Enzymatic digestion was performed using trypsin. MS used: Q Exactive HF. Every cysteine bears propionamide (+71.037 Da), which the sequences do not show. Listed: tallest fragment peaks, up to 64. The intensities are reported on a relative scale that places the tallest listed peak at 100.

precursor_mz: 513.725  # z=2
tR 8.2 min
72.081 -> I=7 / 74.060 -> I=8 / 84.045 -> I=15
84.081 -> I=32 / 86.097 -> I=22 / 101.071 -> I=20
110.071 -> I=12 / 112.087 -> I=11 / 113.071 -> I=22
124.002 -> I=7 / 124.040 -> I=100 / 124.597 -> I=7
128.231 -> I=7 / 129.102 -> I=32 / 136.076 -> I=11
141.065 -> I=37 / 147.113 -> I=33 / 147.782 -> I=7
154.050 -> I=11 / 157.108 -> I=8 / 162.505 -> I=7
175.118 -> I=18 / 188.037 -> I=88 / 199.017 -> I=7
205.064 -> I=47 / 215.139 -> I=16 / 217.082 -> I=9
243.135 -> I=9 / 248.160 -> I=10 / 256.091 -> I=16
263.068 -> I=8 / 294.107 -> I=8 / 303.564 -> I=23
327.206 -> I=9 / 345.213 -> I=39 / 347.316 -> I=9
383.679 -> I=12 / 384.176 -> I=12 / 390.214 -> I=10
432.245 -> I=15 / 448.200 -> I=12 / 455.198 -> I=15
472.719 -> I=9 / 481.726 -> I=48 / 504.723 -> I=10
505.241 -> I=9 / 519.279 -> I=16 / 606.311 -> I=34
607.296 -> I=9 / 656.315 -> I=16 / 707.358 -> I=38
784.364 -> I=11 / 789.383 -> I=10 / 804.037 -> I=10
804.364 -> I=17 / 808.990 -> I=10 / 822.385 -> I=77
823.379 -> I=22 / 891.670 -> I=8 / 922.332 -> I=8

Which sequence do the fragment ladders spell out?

Since the precursor at m/z 513.725 has charge 2+, its neutral mass is 1025.435 Da.

Start at 19.018 (water plus a proton) and follow the y series from the C-terminus:
y1 147.113: +128.095 = K
y2 248.160: +101.047 = T
y3 345.213: +97.053 = P
y4 432.245: +87.032 = S
y5 519.279: +87.034 = S
y6 606.311: +87.032 = S
y7 707.358: +101.047 = T
y8 822.385: +115.027 = D
Last y ion to MH+: 204.06 = perhaps G + M(+15.99) (order unknown)

These steps get as far as {204.06}DTSSSPTK, leaving the gaps open.

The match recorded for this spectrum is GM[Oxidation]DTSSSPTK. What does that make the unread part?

204.06 = GM[Oxidation] (calculated 204.057)
The peptide's calculated mass is 1025.434 Da.

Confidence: very strong, 99%
Marked peaks: 74.060: immonium T, 84.081: immonium K-NH3, 129.102: y1-H2O, 141.065: b2-CH4SO, 147.113: y1, 205.064: b2, 248.160: y2, 256.091: b3-CH4SO, 327.206: y3-H2O, 345.213: y3, 432.245: y4, 481.726: prec-CH4SO++, 504.723: prec-H2O++, 519.279: y5, 606.311: y6, 707.358: y7, 822.385: y8